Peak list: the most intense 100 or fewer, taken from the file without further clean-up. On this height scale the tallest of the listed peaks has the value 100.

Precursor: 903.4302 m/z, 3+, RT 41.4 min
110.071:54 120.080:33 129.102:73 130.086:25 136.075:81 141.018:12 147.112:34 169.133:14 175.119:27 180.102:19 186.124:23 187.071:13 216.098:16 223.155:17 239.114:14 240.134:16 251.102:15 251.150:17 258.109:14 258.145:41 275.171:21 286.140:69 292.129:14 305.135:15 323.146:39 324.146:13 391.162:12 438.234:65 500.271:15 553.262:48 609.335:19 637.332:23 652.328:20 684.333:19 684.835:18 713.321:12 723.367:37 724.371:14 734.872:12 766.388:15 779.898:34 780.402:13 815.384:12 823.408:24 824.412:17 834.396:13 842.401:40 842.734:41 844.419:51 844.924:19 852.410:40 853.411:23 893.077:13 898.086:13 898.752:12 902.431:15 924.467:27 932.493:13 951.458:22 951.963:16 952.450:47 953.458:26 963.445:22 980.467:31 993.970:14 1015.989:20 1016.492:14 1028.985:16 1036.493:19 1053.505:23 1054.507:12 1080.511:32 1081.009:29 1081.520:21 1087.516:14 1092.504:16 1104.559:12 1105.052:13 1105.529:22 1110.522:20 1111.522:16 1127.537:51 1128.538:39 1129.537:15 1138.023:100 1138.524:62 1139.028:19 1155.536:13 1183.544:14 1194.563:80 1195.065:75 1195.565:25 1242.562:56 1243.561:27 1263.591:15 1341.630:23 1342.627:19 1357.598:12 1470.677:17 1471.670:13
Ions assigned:
110.071: immonium H
120.080: immonium F
129.102: y1-18
130.086: y1-17
136.075: immonium Y
147.112: y1
186.124: internal GK
187.071: b2
239.114: internal TH
258.109: internal QE
258.145: a3
275.171: y2
286.140: b3
292.129: internal YQ
324.146: internal HW
391.162: internal DFQ
438.234: y3
500.271: b5
553.262: y4
609.335: a6
637.332: b6
652.328: y5
684.333: b12^2
684.835: b12^2 iso1
723.367: y6
724.371: y6 iso1
823.408: b7
824.412: b7 iso1
834.396: y7-18
852.410: y7
853.411: y7 iso1
952.450: b8
953.458: b8 iso1
963.445: y8-17
980.467: y8
1028.985: b18^2
1036.493: y17^2
1053.505: b9
1054.507: b9 iso1
1092.504: b10-18
1110.522: b10
1111.522: b10 iso1
1127.537: y9
1128.538: y9 iso1
1129.537: y9 iso2
1155.536: y19^2
1242.562: y10
1243.561: y10 iso1
1341.630: y11
1342.627: y11 iso1
1470.677: y12
1471.670: y12 iso1
Match: ADVLTHWETGKEVDFQEAVDYQK (99%)
Formula: C121H178N30O41; Bonds covered: 21 of 22; Protein: Glutamate mutase epsilon subunit (glmE, A0A2A6ECZ2); Location: 18-40; Organism: Prevotella intermedia; Precursor neutral mass: 2707.269 Da

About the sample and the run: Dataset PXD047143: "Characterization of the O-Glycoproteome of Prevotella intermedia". The analysed material came from Prevotella intermedia ATCC 25611 = DSM 20706. The sample: strain: ATCC 25611. Enzyme used for proteolysis: trypsin. Mass spectrometer used: Orbitrap Fusion Lumos.